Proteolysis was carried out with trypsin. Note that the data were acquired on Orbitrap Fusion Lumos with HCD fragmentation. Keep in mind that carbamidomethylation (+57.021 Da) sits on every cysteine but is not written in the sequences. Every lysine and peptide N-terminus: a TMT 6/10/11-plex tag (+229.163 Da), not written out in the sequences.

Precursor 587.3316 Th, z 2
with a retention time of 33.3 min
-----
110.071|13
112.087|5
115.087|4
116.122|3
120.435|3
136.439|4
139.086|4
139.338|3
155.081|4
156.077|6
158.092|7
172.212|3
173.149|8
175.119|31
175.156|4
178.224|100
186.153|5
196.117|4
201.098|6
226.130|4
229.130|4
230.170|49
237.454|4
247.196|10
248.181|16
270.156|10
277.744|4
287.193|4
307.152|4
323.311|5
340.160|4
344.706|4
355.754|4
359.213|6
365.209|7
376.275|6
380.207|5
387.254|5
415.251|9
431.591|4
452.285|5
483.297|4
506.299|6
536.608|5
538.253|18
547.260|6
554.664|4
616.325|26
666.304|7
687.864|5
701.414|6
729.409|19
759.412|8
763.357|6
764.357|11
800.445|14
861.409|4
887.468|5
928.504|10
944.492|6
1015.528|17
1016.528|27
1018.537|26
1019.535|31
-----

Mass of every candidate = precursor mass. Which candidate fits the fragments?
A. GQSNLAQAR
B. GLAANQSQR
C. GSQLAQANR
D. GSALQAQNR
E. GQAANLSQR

Option A, GQSNLAQAR.

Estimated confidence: 99%
Ions assigned: {"112.087": "R-17 immonium", "158.092": "y1-17", "175.119": "y1", "229.130": "y2-17", "230.170": "whole tag", "287.193": "b1", "380.207": "y7(2+)", "387.254": "a2", "415.251": "b2", "616.325": "b4", "701.414": "a5", "729.409": "b5", "759.412": "y7", "800.445": "b6", "887.468": "y8", "928.504": "b7"}